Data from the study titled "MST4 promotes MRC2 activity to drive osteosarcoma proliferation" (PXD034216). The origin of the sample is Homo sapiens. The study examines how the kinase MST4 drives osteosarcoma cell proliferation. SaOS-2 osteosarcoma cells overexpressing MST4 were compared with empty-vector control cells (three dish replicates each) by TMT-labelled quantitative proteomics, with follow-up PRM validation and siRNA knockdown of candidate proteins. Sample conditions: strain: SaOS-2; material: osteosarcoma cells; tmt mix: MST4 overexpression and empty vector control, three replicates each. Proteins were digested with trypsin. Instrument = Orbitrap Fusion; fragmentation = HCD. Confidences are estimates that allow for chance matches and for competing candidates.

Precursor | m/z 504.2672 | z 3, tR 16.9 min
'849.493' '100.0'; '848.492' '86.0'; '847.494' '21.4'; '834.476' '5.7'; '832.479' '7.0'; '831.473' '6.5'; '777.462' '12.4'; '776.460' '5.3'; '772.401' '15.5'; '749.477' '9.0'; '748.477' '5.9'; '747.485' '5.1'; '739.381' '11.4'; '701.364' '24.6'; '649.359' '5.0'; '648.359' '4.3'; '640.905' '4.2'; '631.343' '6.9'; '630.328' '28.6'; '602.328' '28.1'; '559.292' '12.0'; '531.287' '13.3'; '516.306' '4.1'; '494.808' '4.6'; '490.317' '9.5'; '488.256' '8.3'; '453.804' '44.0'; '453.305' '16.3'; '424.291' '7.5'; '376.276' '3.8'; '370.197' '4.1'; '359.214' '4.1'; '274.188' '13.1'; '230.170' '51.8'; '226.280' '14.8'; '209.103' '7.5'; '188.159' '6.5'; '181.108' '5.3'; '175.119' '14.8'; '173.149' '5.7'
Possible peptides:
  (+229.16)-EEAAAAHAQEVR, 0.99
Theoretical neutral mass: 1509.7739 Da | Matched intensity: 36% | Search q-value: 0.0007 | Residues whose order the peaks leave open: Q9-E10
Peak annotations:
y1	175.119
tag ion	230.170
y2	274.188
b1	359.214
y6 2+	370.197
b2	488.256
y4	531.287
b3	559.292
y5	602.328
b4	630.328
b5	701.364
y6	739.381
b6	772.401